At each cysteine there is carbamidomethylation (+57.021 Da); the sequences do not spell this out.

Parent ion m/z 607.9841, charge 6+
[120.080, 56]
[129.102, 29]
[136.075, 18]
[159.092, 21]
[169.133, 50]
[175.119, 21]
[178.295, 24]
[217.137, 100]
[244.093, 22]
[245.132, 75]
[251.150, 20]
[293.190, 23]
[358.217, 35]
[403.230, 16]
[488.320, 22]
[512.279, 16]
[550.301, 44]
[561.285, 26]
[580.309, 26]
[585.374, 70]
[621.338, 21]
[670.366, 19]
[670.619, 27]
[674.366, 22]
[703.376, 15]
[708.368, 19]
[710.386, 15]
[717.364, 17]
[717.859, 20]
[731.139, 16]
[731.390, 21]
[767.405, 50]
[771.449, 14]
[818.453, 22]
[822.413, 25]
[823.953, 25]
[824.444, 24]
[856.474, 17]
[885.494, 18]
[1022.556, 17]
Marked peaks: 120.080 imm. F, 159.092 imm. W, 175.119 y1, 217.137 a2, 244.093 internal DQ, 245.132 b2, 293.190 y5++, 358.217 b3, 488.320 y4, 580.309 y9++, 585.374 y5, 710.386 y11++, 767.405 y12++, 771.449 y6, 823.953 y13++, 856.474 y22+++, 885.494 y7, 1022.556 y8
Candidate peptides:
- IMIMTDQDQDGSHIKGLLINFIHHNWPSLLR - high, 90%
Mods: none
Chemical formula: C163H256N46O45S2
Calculated monoisotopic mass: 3641.8599 Da
Explained intensity: 55%
Bonds covered: 13 of 30
Protein: DNA topoisomerase 2-alpha (Top2a, Q01320)
Position in protein: 535-565
Protein's organism: Mus musculus
Neutral mass: 3641.861 Da
Residues the ladder does not order: I1-M2, M4-Q9, D10-L18, F21-I22, S28-L30
Apparently also in the isolation window: HIYFITGETKDQVANSAFVER (4+, m/z 607.06): 251.150 b2, 403.230 y3, 550.301 y4, 561.285 b4, 621.338 y5, 674.366 b5, 708.368 y6, 822.413 y7

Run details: Species: Mus musculus. Experimental condition: material: chromatoid body from testis; genotype: Smg6 germ-cell conditional knockout (Ngn3-Cre); extract: DDX4 immunoprecipitation (chromatoid body isolation). Enzyme used for proteolysis: trypsin. Instrument: LTQ Orbitrap Elite; fragmentation: HCD.